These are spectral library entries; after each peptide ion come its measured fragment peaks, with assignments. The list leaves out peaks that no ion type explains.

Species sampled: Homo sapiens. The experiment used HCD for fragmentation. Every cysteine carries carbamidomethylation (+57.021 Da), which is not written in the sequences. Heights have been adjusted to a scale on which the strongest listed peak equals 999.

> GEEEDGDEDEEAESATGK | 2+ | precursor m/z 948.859
```text
[102.055, 180] "imm(E)"
[129.103, 110] "y1-H2O"
[147.113, 116] "y1"
[159.076, 445] "a2"
[187.071, 999] "b2"
[204.134, 428] "y2"
[231.097, 107] "internal EE-CO"
[241.082, 312] "internal EE-H2O"
[245.077, 88] "internal ED"
[259.092, 457] "internal EE"
[288.082, 75] "internal DGD"
[298.103, 94] "b3-H2O"
[305.182, 553] "y3"
[316.114, 359] "b3"
[356.108, 209] "internal EED-H2O"
[374.120, 172] "internal EED"
[376.219, 329] "y4"
[427.146, 87] "b4-H2O"
[445.157, 200] "b4"
[463.251, 607] "y5"
[560.186, 114] "b5"
[592.294, 374] "y6"
[663.330, 444] "y7"
[714.221, 88] "b7-H2O"
[792.371, 265] "y8"
[861.272, 71] "b8"
[903.403, 82] "y9-H2O"
[921.417, 253] "y9"
[939.849, 80] "p-H2O²⁺"
[1036.442, 429] "y10"
[1165.487, 292] "y11"
[1280.515, 202] "y12"
[1337.537, 481] "y13"
[1452.561, 428] "y14"
```
Estimated probability: 99%

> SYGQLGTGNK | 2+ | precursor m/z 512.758
```text
[129.102, 76] "y1-H2O"
[136.075, 131] "imm(Y)"
[147.112, 17] "y1"
[186.087, 73] "internal GQ"
[223.107, 999] "a2"
[251.102, 166] "b2"
[261.155, 30] "y2"
[318.176, 50] "y3"
[349.151, 22] "internal YGQ"
[419.225, 61] "y4"
[458.235, 19] "y5-H2O"
[476.245, 304] "y5"
[589.329, 208] "y6"
[700.361, 54] "y7-NH3"
[717.389, 55] "y7"
[757.383, 49] "y8-NH3"
[774.408, 537] "y8"
```
Estimated probability: 99%

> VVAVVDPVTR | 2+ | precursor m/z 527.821
```text
[143.119, 112] "internal VA-CO"
[171.114, 103] "internal VA"
[171.150, 625] "a2"
[175.120, 123] "y1"
[199.145, 434] "b2"
[270.183, 352] "b3"
[341.256, 69] "a4"
[369.256, 64] "b4"
[455.264, 40] "y4-NH3"
[472.291, 999] "y4"
[587.319, 168] "y5"
[686.387, 370] "y6"
[785.456, 201] "y7"
[856.493, 778] "y8"
[955.566, 24] "y9"
```
Estimated probability: 99%